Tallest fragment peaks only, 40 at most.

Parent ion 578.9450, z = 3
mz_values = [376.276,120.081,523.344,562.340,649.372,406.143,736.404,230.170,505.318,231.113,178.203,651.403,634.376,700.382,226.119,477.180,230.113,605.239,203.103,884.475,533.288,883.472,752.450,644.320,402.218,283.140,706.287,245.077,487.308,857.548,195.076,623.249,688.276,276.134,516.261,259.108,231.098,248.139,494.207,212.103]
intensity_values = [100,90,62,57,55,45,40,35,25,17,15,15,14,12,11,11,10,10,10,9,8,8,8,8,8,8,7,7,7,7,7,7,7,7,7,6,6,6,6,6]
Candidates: {"QFM(ox)AETQFSSGEK(tmt)": "99%"}
Modifications: oxidation on M3 and a TMT 6/10/11-plex tag on K13; Elemental formula: C72[13C]4H116N17[15N]O26S; Share of listed intensity explained: 72%; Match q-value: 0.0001; From protein: Caprin-1 (Caprin1, Q60865); Taxon: Mus musculus; Order taken from the database: Q1-F2, M3-A4, T6-Q7
Marked peaks: 376.276 = y1, 120.081 = F immonium, 562.340 = y3, 649.372 = y4, 406.143 = b3-NH3, 736.404 = y5, 230.170 = cleaved tag, 505.318 = y2, 477.180 = b4-NH3, 230.113 = internal TQ, 605.239 = b5-H2O, 203.103 = internal ET-CO, 884.475 = y6 M+1, 883.472 = y6, 706.287 = b6-H2O, 487.308 = y2-H2O, 623.249 = b5, 276.134 = b2, 259.108 = b2-NH3, 231.098 = internal ET, 248.139 = a2, 494.207 = b4, 212.103 = internal TQ-H2O

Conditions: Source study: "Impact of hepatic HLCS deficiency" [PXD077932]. Species of origin: Mus musculus. The digestion used trypsin. Mass spectrometer Orbitrap Fusion Lumos, fragmentation HCD.